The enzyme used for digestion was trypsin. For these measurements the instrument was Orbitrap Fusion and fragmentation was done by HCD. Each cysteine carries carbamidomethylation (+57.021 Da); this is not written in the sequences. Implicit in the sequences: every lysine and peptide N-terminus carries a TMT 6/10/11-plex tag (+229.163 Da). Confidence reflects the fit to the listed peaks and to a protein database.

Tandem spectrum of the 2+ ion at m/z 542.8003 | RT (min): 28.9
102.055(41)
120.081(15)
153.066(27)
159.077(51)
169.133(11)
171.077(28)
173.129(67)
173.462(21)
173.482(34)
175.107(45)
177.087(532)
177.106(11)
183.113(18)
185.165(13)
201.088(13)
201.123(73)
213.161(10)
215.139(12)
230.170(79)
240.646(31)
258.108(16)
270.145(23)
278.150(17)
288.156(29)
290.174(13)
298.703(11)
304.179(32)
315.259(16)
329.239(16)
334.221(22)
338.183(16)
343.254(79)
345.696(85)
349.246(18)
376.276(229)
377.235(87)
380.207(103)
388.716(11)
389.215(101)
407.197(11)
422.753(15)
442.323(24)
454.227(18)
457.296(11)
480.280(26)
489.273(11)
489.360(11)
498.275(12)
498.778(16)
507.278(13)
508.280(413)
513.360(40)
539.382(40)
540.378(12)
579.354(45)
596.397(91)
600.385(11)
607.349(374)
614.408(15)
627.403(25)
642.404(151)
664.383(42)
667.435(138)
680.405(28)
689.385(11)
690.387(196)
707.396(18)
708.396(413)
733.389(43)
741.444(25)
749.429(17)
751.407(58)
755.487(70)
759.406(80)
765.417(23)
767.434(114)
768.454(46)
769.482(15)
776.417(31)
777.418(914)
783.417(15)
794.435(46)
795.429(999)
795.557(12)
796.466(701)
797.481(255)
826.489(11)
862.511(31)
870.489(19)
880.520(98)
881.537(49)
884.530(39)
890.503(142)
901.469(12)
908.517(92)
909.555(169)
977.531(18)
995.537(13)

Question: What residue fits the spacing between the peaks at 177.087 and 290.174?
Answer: The spacing of 113.087 matches leucine or isoleucine (L/I), whose residue mass is 113.084.

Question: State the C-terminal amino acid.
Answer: A = alanine.

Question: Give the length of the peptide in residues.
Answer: 8 residues long.

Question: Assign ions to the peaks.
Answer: 795.429: b5; 777.418: b5-18; 177.087: y2; 508.280: b2; 708.396: b4; 607.349: b3; 690.387: b4-18; 890.503: b6-18; 767.434: a5; 880.520: a6; 908.517: b6; 377.235: b1; 230.170: intact tag; 201.123: int VT; 173.129: int VT-28; 159.077: y2-18; 579.354: a3; 288.156: int VTS; 680.405: a4; 480.280: a2; 270.145: int VTS-18; 183.113: int VT-18; 977.531: b7-18; 349.246: a1; 120.081: imm F; 290.174: y3; 995.537: b7

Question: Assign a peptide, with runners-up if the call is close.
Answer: FMVTSISA (0.99)

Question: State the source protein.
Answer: Uncharacterized protein (CHLRE_06g299000v5, A8IP00), residues 172 to 179.

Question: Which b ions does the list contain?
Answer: b1, b2, b3, b4, b5, b6 and b7.

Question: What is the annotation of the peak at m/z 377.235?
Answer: The ion observed at m/z 377.235 is b1. It represents the first residue (F), charge 1+.